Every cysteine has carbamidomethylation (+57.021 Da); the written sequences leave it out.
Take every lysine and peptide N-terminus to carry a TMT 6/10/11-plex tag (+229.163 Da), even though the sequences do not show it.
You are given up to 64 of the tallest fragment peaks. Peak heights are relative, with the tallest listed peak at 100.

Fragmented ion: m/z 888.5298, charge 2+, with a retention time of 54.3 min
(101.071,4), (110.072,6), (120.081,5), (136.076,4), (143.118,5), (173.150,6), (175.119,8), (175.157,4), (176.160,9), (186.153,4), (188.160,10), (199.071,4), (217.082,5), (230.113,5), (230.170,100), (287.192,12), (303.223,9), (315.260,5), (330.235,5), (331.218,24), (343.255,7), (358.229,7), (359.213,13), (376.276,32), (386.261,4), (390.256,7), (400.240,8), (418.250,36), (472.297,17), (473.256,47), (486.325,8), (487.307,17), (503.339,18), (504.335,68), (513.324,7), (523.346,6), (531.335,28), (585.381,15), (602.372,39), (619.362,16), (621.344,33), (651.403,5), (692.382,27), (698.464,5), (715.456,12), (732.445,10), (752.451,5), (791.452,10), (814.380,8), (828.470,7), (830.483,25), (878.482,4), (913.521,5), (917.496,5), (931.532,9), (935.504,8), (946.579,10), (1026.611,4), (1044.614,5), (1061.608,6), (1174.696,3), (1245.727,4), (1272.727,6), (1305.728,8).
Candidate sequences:
1. TSIAIDTIIN(deam)QK (99%)
Molecular formula: C73[13C]8H140N16[15N]2O25 | Monoisotopic mass: 1775.0446 Da | Explained intensity: 62% | Species: Mus musculus | Neutral mass: 1775.045 Da | Residues whose order the peaks leave open: none
Peak identities: {"376.276": "y1", "504.335": "y2", "619.362": "y3", "732.445": "y4", "946.579": "y6", "1061.608": "y7", "1174.696": "y8", "1245.727": "y9", "331.218": "b1", "418.250": "b2", "531.335": "b3", "602.372": "b4", "715.456": "b5", "830.483": "b6", "931.532": "b7", "1044.614": "b8", "1272.727": "b10", "486.325": "y2-H2O", "487.307": "y2-NH3", "400.240": "b2-H2O", "513.324": "b3-H2O", "913.521": "b7-H2O", "1026.611": "b8-H2O", "303.223": "a1", "390.256": "a2", "503.339": "a3", "199.071": "int. DT-H2O", "217.082": "int. DT", "101.071": "Q immonium", "230.170": "intact tag"}

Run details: The biological material was derived from Mus musculus. Recorded for this sample: strain: C57BL/6 background; material: tibialis anterior muscle; health: mixed: healthy and Duchenne muscular dystrophy models; time: 16 weeks of age; multiplexed genotypes: wild type, mdx, mdx52 (3 mice each); fraction: IEF fraction 33. The digesting enzyme was trypsin. Note that the data were acquired on Q Exactive with HCD fragmentation.